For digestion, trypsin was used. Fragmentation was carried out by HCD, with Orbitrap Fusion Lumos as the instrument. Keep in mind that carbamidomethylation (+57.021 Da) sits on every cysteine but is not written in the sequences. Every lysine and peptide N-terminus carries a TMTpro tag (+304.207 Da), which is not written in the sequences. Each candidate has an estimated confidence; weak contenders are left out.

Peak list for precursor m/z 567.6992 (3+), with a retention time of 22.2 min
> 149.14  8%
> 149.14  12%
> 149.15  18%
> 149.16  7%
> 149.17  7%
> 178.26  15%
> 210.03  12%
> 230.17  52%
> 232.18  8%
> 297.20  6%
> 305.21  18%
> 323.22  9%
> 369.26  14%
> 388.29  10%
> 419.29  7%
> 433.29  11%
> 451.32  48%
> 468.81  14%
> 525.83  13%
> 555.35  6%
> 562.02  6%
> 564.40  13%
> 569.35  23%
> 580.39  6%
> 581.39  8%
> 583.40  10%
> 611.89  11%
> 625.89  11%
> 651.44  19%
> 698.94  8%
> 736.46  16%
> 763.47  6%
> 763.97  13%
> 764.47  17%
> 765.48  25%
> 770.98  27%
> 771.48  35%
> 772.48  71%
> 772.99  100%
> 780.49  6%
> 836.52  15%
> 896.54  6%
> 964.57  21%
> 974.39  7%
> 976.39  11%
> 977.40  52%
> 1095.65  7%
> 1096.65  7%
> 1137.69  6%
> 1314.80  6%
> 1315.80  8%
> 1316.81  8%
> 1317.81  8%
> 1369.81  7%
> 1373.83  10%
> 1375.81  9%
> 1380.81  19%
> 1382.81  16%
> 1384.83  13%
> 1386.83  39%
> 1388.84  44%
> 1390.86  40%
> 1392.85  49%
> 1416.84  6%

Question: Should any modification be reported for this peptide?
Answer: No, none.

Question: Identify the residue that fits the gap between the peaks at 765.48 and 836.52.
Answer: For a gap of 71.04, the match is alanine (A), with residue mass 71.04.

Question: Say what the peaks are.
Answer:
- y1 +K, 451.32
- y2 +I, 564.40
- y3 +S, 651.44
- y4 +N, 765.48
- y5 +A, 836.52
- y6 +Q, 964.57
- b1++ +K, 369.26
- b2++ +Q, 433.29
- b3++ +A, 468.81
- b4++ +N, 525.83
- b5 +S, 1137.69
- b5++, 569.35
- b6++ +I, 625.89
- prec-NH3+++, 562.02
- intact tag, 305.21

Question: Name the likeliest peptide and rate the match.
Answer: KQANSIK
Conf.: 99%

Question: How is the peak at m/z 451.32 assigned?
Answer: Assignment for m/z 451.32: y1, i.e. the last residue (K), charge 1+.